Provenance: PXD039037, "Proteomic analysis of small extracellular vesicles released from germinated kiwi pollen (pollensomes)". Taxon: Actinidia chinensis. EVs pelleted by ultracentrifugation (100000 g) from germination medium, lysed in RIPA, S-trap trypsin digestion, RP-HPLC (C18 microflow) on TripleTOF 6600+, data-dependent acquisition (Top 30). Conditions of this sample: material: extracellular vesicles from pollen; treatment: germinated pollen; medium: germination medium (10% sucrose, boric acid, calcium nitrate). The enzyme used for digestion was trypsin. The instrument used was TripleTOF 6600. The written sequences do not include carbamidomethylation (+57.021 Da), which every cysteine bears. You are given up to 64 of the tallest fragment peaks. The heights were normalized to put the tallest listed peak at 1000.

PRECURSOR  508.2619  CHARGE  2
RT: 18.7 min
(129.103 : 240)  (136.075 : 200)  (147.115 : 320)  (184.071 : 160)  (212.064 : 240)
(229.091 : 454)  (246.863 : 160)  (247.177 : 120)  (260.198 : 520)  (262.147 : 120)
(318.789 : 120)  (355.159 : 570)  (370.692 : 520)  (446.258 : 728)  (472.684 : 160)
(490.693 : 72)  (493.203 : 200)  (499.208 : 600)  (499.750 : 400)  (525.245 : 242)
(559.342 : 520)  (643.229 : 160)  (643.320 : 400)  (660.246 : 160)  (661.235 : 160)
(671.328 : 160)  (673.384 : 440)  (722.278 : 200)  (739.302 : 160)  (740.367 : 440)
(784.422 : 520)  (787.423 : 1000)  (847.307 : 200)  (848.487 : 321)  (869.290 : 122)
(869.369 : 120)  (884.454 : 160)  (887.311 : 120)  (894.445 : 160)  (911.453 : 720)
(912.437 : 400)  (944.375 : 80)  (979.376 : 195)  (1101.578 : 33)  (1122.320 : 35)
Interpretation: NNNNLGEIK
Est. probability: 0.99
Modified residues: none
Chemical formula: C41H70N14O16
Precursor mass error: -0.2 ppm
Matched intensity: 39%
Bonds covered: 6 of 8
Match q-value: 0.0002
Protein: TBCC domain-containing protein 1 (CEY00_Acc00826, A0A2R6S214)
Position in protein: 518-526
Order taken from the database: G6-E7
Annotated peaks: y1+ (147.12), y2+ (260.20), y4+ (446.26), y5+ (559.34), y6+ (673.38), y7+ (787.42), b2+ (229.09), y1-H2O+ (129.10), y8-NH3+ (884.45), b2-NH3+ (212.06), b7-NH3+ (739.30), precursor-NH3++ (499.75)